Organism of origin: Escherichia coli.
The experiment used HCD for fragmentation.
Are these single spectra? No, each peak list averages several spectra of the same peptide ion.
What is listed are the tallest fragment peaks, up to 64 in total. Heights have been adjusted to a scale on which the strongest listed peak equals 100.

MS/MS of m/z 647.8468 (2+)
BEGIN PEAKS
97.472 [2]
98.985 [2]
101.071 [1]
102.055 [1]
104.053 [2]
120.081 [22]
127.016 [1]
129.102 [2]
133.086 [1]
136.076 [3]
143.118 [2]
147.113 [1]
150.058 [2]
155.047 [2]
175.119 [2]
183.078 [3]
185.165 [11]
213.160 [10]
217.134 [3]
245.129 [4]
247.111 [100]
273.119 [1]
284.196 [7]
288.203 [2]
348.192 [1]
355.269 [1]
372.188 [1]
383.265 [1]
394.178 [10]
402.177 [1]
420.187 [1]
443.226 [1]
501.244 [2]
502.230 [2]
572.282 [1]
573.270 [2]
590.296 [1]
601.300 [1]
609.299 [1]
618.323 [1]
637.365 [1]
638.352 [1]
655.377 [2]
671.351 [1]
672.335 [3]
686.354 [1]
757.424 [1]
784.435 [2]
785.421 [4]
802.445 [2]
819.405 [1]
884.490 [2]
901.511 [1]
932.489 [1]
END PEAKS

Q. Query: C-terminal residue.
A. M, methionine.

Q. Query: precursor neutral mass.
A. Result 1293.679 Da; calc: (m/z − 1.00728) × 2.

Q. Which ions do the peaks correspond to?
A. 150.058 (y1), 247.111 (y2), 394.178 (y3), 213.160 (b2), 284.196 (b3), 383.265 (b4), 655.377 (b7), 802.445 (b8), 901.511 (b9), 637.365 (b7-H2O), 638.352 (b7-NH3), 784.435 (b8-H2O), 785.421 (b8-NH3), 884.490 (b9-NH3), 185.165 (a2), 355.269 (a4), 217.134 (internal FP-CO), 245.129 (internal FP), 273.119 (internal GNT), 348.192 (internal TFV), 372.188 (internal VGNT), 420.187 (internal GNTF), 104.053 (imm(M)), 120.081 (imm(F))

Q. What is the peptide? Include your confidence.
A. LVAVGNTFVFPM
Probability: 0.99
Competing matches: none

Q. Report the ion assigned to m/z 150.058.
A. Ion: y1. m/z: 150.058. Corresponds to the last residue (M), charge 1+.

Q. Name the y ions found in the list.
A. y1, y2 and y3.

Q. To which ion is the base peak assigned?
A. The annotation at m/z 247.111 is y2, which stands for the last 2 residues (PM), charge 1+.

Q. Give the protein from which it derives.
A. Lipoprotein 28 (nlpA, P04846), residues 104 to 115.